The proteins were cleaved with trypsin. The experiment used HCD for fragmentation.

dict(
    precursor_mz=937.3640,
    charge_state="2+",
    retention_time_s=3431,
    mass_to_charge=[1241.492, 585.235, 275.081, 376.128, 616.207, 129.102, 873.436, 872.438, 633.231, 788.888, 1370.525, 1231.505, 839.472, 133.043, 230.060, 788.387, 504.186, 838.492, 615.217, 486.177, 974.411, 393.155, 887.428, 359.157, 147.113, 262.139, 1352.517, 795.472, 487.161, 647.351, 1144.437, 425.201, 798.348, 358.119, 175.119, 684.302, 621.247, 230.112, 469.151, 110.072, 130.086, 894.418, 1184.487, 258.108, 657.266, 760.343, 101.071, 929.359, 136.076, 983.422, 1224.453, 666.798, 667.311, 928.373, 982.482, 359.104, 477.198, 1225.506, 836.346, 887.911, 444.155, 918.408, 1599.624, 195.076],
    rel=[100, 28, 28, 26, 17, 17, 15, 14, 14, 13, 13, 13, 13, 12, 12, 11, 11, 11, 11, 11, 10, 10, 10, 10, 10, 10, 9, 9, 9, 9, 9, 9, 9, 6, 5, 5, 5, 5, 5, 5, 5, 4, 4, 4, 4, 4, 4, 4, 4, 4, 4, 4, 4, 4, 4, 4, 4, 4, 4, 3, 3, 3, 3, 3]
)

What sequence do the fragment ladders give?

From precursor m/z 937.3640 and charge 2+, the neutral mass comes to 1872.713 Da.

The y-ion series, read from the C-terminus, with a start of 19.018 (water plus a proton):
y1 147.113: +128.095 = K
y2 262.139: +115.026 = D
y3 425.201: +163.062 = Y
y4 585.235: +160.034 = C(+57.02)
y5 684.302: +99.067 = V
y6 798.348: +114.046 = N
y? 1144.437: +346.089 = a gap of unknown composition
y? 1241.492: +97.055 = P
y? 1370.525: +129.033 = perhaps E
y? 1599.624: +229.099 = a mass that would fit Q + T
The gap from the last y ion to the whole peptide (MH+) is 274.10, which corresponds to a gap of unknown composition

b series | from N-terminus | start H+ (1.007):
b2 275.081: +274.074 = a mass that would fit C(+57.02) + N
b3 376.128: +101.047 = T
b4 504.186: +128.058 = Q
b5 633.231: +129.045 = perhaps E

From these steps alone: [gap 274.074]TQ[gap 129.045]P[gap 346.089]NVC[Carbamidomethyl]YDK.

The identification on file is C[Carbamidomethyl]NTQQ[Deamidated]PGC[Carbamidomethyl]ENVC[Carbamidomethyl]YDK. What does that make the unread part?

274.074: C[Carbamidomethyl]N, 274.074 by calculation
129.045: Q[Deamidated], 129.043 by calculation
346.089: GC[Carbamidomethyl]E, 346.095 by calculation
Its calculated mass is 1872.708 Da, and the precursor gives 1872.713.

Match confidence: 99%
Fragment assignments:
101.071 immonium Q
129.102 y1-H2O
130.086 y1-NH3
133.043 a1
136.076 immonium Y
147.113 y1
230.112 int. TQ
258.108 int. QQ[Deamidated]
262.139 y2
275.081 b2
358.119 b3-H2O
359.104 b3-NH3
359.157 int. TQQ[Deamidated]
376.128 b3
425.201 y3
444.155 int. Q[Deamidated]PGC[Carbamidomethyl]
486.177 b4-H2O
487.161 b4-NH3
504.186 b4
585.235 y4
615.217 b5-H2O
616.207 b5-NH3
621.247 y10++
633.231 b5
657.266 int. PGC[Carbamidomethyl]ENV
684.302 y5
798.348 y6
1144.437 y9
1224.453 y10-NH3
1241.492 y10
1352.517 y11-H2O
1370.525 y11
1599.624 y13